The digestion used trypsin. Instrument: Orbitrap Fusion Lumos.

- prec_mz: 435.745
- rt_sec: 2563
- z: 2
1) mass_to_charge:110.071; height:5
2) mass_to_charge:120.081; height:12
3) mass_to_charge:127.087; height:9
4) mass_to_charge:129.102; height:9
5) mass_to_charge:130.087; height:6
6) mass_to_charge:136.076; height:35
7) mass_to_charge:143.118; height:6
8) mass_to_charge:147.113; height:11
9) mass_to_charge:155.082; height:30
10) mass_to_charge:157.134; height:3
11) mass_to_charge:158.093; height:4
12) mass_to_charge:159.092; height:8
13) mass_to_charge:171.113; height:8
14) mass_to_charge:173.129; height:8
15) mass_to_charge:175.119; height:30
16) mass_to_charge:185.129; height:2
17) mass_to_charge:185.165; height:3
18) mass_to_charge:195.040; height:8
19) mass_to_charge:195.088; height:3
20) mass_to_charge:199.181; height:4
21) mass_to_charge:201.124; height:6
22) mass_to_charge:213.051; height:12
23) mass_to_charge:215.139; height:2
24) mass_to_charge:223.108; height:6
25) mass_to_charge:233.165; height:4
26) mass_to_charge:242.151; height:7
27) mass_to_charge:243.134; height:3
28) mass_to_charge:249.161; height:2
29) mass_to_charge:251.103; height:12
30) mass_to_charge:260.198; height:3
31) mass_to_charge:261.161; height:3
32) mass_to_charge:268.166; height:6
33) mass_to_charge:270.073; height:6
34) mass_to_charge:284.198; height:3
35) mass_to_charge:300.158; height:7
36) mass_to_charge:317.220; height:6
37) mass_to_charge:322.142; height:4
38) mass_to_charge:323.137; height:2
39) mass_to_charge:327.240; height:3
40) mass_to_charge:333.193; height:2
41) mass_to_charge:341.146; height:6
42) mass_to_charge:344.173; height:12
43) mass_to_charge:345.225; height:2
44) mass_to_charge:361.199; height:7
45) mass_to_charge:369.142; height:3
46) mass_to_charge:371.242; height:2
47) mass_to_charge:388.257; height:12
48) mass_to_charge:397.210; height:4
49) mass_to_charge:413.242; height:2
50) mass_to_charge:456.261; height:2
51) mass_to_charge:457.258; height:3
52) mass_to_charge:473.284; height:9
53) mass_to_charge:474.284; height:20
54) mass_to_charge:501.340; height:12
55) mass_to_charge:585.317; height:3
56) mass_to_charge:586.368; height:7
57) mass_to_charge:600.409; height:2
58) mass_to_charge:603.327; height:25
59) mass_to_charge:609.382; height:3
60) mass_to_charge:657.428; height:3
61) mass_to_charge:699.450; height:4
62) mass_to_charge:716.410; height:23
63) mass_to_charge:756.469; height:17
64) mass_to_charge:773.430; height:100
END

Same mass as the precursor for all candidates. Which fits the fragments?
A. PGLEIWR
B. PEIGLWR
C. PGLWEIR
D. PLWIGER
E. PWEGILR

Option: A; peptide: PGLEIWR.

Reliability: high, 99%
Annotation: 127.087 [a2]; 143.118 [int GL-CO]; 155.082 [b2]; 158.093 [y1-NH3]; 159.092 [W immonium]; 171.113 [int GL]; 175.119 [y1]; 215.139 [int LE-CO]; 243.134 [int LE]; 268.166 [b3]; 300.158 [int GLE]; 344.173 [y2-NH3]; 361.199 [y2]; 397.210 [b4]; 413.242 [int GLEI]; 457.258 [y3-NH3]; 474.284 [y3]; 585.317 [y4-H2O]; 603.327 [y4]; 716.410 [y5]; 773.430 [y6]